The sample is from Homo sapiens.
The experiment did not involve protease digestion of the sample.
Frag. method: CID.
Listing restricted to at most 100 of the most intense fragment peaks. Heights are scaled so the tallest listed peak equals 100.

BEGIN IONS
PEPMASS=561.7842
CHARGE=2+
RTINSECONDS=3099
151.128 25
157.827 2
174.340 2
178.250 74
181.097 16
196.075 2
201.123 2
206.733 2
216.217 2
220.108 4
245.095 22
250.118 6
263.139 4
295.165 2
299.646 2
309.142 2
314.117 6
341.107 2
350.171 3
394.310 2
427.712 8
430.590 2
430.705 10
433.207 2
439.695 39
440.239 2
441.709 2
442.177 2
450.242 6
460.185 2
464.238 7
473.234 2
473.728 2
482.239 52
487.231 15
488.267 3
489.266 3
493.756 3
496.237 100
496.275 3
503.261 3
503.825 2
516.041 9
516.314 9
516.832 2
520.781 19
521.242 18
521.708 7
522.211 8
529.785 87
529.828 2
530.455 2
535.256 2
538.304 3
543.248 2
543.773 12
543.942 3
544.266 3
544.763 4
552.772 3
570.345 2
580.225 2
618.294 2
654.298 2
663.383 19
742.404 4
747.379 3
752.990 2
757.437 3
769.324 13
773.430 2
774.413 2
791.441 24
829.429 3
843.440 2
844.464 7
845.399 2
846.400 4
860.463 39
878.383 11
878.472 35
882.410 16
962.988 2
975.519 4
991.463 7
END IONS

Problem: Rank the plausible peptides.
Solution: M(+15.99)PSQFRDIL
Reliability: 0.99

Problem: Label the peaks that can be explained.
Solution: 516.314 is y4; 663.383 is y5; 791.441 is y6; 878.472 is y7; 975.519 is y8; 488.267 is y8^2+; 245.095 is b2; 460.185 is b4; 878.383 is b7; 439.695 is b7^2+; 991.463 is b8; 496.237 is b8^2+; 773.430 is y6-H2O; 774.413 is y6-NH3; 860.463 is y7-H2O; 181.097 is b2-CH4SO; 314.117 is b3-H2O; 442.177 is b4-H2O; 487.231 is b8-H2O^2+; 529.785 is precursor-CH4SO^2+

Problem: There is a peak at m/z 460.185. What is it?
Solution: m/z 460.185 is due to b4, that is, the first 4 residues (MPSQ), charge 1+.

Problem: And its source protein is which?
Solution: Histone acetyltransferase p300 (EP300, Q09472), residues 2175 to 2183.

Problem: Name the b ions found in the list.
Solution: b2, b4, b7 and b8.

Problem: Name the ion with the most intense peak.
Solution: For m/z 496.237, the assignment is b8^2+: the first 8 residues (MPSQFRDI), charge 2+.